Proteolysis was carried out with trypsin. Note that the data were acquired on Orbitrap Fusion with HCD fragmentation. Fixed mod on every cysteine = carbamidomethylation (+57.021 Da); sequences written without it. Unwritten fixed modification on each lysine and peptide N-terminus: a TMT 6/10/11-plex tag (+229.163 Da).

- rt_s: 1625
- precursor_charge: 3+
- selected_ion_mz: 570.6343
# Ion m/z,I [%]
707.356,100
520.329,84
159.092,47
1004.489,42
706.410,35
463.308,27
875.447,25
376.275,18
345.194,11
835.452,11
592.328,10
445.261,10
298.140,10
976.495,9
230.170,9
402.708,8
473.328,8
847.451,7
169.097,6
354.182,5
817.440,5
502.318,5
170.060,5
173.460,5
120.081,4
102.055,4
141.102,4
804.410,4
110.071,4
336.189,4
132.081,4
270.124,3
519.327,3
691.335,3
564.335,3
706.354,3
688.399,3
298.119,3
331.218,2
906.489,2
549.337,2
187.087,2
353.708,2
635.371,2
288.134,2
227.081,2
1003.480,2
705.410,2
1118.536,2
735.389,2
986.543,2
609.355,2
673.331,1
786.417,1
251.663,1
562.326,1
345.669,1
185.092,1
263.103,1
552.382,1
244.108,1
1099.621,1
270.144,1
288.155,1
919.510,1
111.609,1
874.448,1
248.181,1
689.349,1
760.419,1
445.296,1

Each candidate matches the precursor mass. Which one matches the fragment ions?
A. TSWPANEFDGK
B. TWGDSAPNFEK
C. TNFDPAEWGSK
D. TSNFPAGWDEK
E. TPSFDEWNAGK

TNFDPAEWGSK, choice C.

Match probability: 0.99
Peak labels:
- 376.275: y1
- 463.308: y2
- 520.329: y3
- 706.410: y4
- 353.708: y4 2+
- 835.452: y5
- 906.489: y6
- 331.218: b1
- 445.261: b2
- 592.328: b3
- 707.356: b4
- 804.410: b5
- 875.447: b6
- 1004.489: b7
- 445.296: y2-H2O
- 502.318: y3-H2O
- 251.663: y3-H2O 2+
- 688.399: y4-H2O
- 345.194: y4-NH3 2+
- 817.440: y5-H2O
- 689.349: b4-H2O
- 564.335: a3
- 847.451: a6
- 976.495: a7
- 141.102: internal PA-CO
- 169.097: internal PA
- 244.108: internal WG
- 263.103: internal FD
- 298.140: internal PAE
- 102.055: immonium E
- 120.081: immonium F
- 159.092: immonium W
- 230.170: intact tag